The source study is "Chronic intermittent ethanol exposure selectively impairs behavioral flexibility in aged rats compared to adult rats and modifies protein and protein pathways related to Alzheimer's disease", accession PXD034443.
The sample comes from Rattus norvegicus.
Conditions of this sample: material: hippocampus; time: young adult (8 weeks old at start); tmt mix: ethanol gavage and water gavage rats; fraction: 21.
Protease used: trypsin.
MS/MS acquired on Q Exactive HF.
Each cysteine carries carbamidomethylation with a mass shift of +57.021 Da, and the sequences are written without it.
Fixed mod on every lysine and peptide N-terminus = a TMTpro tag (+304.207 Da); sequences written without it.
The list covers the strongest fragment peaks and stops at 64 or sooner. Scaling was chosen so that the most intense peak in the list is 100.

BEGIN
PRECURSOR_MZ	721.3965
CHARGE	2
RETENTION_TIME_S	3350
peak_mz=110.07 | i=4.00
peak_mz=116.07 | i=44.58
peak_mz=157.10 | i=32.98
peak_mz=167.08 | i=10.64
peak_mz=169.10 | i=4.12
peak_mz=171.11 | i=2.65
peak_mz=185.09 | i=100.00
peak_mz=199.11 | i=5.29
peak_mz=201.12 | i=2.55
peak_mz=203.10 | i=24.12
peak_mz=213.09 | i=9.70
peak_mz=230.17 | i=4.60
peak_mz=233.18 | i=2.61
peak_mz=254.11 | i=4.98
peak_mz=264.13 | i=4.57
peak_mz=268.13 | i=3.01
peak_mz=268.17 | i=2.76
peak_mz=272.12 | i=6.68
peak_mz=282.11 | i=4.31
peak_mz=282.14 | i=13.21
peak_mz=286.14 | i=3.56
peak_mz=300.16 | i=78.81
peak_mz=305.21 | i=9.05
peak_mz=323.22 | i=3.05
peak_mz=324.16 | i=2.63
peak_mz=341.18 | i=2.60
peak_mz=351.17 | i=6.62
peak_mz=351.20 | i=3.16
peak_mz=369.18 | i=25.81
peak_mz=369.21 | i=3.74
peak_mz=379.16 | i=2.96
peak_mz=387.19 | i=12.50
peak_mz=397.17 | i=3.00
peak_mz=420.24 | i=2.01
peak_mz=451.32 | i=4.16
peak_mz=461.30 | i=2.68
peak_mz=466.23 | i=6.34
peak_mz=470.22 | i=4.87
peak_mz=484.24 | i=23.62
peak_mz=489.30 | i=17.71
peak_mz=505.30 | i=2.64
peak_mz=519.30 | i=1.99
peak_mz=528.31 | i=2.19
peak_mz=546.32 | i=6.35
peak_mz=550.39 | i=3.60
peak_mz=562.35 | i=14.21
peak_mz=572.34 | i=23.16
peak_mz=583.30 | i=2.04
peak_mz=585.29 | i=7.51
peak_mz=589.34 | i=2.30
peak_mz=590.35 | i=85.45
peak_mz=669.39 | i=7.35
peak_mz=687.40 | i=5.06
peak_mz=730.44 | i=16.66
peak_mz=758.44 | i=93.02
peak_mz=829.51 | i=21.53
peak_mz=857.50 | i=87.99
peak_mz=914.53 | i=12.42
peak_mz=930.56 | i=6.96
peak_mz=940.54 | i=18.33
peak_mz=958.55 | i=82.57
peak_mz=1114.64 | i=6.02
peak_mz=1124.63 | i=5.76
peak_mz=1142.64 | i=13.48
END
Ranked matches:
1. PSTPAVTPSPSP (0.99)
Calculated monoisotopic mass: 1440.7785 Da
Precursor error: -0.0 ppm
Cleavages seen: 10 of 11
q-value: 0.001
Protein's organism: Rattus norvegicus
Precursor neutral mass: 1440.778 Da
Order not shown by the fragments: P1-S2
Assignments: 116.07 = y1 | 169.10 = internal PA | 171.11 = internal AV | 185.09 = y2-H2O | 199.11 = internal TP | 201.12 = internal VT | 203.10 = y2 | 254.11 = internal SPS-H2O | 268.13 = internal STP-H2O | 268.17 = internal PAV | 272.12 = internal SPS | 282.14 = y3-H2O | 286.14 = internal STP | 300.16 = y3 | 305.21 = whole tag | 369.18 = y4-H2O | 369.21 = internal TPAV | 387.19 = y4 | 461.30 = a2 | 466.23 = y5-H2O | 484.24 = y5 | 489.30 = b2 | 562.35 = a3 | 572.34 = b3-H2O | 585.29 = y6 | 590.35 = b3 | 669.39 = b4-H2O | 687.40 = b4 | 730.44 = a5 | 758.44 = b5 | 829.51 = a6 | 857.50 = b6 | 930.56 = a7 | 940.54 = b7-H2O | 958.55 = b7 | 1114.64 = a9 | 1124.63 = b9-H2O | 1142.64 = b9